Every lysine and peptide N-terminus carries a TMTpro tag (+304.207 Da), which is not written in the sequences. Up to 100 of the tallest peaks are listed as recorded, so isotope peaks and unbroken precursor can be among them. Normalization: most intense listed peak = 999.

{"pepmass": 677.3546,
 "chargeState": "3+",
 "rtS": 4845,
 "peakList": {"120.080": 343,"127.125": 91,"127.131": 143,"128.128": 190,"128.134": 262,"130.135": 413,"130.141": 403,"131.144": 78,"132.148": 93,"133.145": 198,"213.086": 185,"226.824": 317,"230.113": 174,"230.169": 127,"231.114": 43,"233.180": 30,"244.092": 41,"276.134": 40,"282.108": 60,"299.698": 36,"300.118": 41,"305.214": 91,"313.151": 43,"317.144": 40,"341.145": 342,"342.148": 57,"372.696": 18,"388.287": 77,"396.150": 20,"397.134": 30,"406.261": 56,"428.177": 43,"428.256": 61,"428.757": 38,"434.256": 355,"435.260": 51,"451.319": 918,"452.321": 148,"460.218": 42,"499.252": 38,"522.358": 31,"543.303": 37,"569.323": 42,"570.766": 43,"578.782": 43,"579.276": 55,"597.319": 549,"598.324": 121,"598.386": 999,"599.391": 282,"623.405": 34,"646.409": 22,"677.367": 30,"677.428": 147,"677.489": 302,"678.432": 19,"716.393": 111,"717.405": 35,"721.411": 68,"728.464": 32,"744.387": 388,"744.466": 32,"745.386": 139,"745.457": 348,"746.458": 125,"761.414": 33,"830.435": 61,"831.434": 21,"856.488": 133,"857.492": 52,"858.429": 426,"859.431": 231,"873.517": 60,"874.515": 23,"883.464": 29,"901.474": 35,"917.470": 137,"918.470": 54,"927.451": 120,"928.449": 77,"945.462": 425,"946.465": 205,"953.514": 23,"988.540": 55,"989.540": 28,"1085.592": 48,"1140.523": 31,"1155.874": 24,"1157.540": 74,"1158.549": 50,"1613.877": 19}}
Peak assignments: 451.319: y1 +K, 598.386: y2 +F, 299.698: y2 2+, 745.457: y3 +F, 873.517: y4 +Q, 988.540: y5 +D, 1085.592: y6 +P, 543.303: y6 2+, 434.256: b1 +E, 597.319: b2 +Y, 744.387: b3 +F, 858.429: b4 +N, 945.462: b5 +S, 1157.540: b7 +PD, 856.488: y4-NH3, 927.451: b5-H2O, 1140.523: b7-NH3, 406.261: a1, 569.323: a2, 716.393: a3, 830.435: a4, 917.470: a5, 213.086: PD internal, 244.092: DQ internal, 276.134: QF internal, 282.108: SPD-H2O internal, 300.118: SPD internal, 341.145: PDQ internal, 428.177: SPDQ internal, 120.080: immonium F, 305.214: whole tag, 127.125: reporter, 127.131: reporter, 128.128: reporter, 128.134: reporter, 130.135: reporter, 130.141: reporter, 131.144: reporter, 132.148: reporter, 133.145: reporter, 342.148: PDQ internal isotope, 435.260: b1 isotope, 452.321: y1 isotope, 598.324: b2 isotope, 599.391: y2 isotope, 745.386: b3 isotope, 746.458: y3 isotope, 831.434: a4 isotope, 857.492: y4-NH3 isotope, 859.431: b4 isotope, 874.515: y4 isotope, 918.470: a5 isotope, 928.449: b5-H2O isotope, 946.465: b5 isotope, 989.540: y5 isotope, 1158.549: b7 isotope
Best candidate: EYFNSPDQFFK
Confidence in the match: firm
Mods: only the fixed ones | Error: -1.1 ppm | From protein: tRNA uridine(34) hydroxylase (trhO, Q6ML86) | Location: 69-79 | Residues whose order the peaks leave open: none

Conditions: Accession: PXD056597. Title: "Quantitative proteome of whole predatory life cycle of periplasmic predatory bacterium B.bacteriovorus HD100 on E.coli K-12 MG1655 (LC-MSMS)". The sample was taken from Bdellovibrio bacteriovorus HD100. Conditions of this sample: strain: HD100 and K-12 MG1655; material: cell pellet; genotype: wild type; medium: Ca/HEPES buffer. Proteins were subjected to digestion with trypsin. MS/MS acquired on Orbitrap Fusion Lumos.